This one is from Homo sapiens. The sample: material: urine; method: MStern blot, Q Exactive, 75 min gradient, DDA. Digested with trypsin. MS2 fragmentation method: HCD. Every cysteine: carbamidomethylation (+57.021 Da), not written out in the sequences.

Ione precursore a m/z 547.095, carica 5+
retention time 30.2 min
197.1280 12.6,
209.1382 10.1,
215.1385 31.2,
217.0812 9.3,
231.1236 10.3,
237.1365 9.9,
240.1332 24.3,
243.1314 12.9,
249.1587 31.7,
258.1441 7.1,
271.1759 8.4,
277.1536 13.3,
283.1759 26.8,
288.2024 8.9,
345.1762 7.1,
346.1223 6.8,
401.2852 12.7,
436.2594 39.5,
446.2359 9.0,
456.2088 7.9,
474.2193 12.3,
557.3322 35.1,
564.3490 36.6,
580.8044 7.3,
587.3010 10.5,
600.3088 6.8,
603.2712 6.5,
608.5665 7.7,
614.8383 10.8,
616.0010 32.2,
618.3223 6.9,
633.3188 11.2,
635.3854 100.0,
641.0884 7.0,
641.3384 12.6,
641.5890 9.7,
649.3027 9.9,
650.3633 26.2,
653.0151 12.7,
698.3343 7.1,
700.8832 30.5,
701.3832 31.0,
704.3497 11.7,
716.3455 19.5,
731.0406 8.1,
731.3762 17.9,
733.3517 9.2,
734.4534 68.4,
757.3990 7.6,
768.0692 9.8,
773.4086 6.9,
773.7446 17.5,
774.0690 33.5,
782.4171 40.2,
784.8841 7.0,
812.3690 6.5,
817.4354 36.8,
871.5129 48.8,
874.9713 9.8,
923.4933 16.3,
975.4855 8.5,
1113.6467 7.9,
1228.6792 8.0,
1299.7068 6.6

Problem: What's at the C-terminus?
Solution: Arginine, i.e. R.

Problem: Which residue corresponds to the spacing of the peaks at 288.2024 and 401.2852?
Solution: Spacing 113.0828 -> leucine or isoleucine (L/I), residue mass 113.0841.

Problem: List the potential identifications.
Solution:
* AVLEKTDEPGKYTADGGKHVAYIIR, probability 99%

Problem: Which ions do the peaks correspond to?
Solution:
  215.1385 internal LE-CO
  217.0812 internal TD
  240.1332 internal EK-H2O
  243.1314 internal LE
  249.1587 internal YI-CO
  258.1441 internal EK
  277.1536 internal YI
  283.1759 internal PGK
  288.2024 y2
  345.1762 internal KTD
  346.1223 internal TDE
  401.2852 y3
  436.2594 y7++
  446.2359 internal PGKY
  474.2193 internal EKTD
  557.3322 y10++
  564.3490 y4
  614.8383 y11++
  616.0010 y17+++
  618.3223 internal PGKYTA
  635.3854 y5
  650.3633 y12++
  700.8832 y13++
  701.3832 y13++ 13C
  731.0406 y20+++
  731.3762 y20+++ 13C
  734.4534 y6
  757.3990 b7
  773.4086 y14-H2O++
  773.7446 y21+++
  782.4171 y14++
  871.5129 y7
  874.9713 y16++
  923.4933 y17++
  1113.6467 y10
  1228.6792 y11
  1299.7068 y12